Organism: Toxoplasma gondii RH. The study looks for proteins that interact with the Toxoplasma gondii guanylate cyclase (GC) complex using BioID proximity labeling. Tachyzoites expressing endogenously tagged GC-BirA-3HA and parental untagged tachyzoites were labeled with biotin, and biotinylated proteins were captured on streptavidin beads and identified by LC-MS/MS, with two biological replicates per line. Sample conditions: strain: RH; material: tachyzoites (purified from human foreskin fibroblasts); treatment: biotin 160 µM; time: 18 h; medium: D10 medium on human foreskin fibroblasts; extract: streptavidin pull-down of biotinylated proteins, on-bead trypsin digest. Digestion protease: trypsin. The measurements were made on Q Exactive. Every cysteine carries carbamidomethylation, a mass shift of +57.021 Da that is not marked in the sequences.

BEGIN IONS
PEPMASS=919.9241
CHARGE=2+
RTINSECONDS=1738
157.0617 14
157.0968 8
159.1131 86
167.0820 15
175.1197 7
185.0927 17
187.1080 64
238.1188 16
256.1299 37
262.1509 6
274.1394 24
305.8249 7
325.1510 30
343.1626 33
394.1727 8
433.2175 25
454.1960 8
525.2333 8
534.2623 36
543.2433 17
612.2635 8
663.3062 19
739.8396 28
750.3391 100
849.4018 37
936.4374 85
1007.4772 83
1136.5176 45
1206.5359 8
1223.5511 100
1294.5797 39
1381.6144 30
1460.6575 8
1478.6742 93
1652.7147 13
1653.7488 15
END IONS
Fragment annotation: y1 = 175.1197; y2 = 262.1509; y4 = 433.2175; y5 = 534.2623; y6 = 663.3062; y7 = 750.3391; y8 = 849.4018; y9 = 936.4374; y10 = 1007.4772; y11 = 1136.5176; y12 = 1223.5511; y13 = 1294.5797; y14 = 1381.6144; y15 = 1478.6742; y15(2+) = 739.8396; b2 = 187.1080; b3 = 274.1394; y12-17 = 1206.5359; y15-18 = 1460.6575; b3-18 = 256.1299; b4-18 = 343.1626; a2 = 159.1131; SP-28 internal = 157.0968; SP-18 internal = 167.0820; SP internal = 185.0927; PSASEA internal = 543.2433
Putative peptide: SVSSPSASEASVSETGNSR - 0.99
Modifications: none; Precursor mass error: +2.5 ppm; Backbone bonds with an ion: 16 of 18; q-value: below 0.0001; From protein: Cleft lip and palate transmembrane protein 1 (Clptm1) protein (BN1205_105140, B6KVA6); Organism: Toxoplasma gondii; Observed mass: 1837.834 Da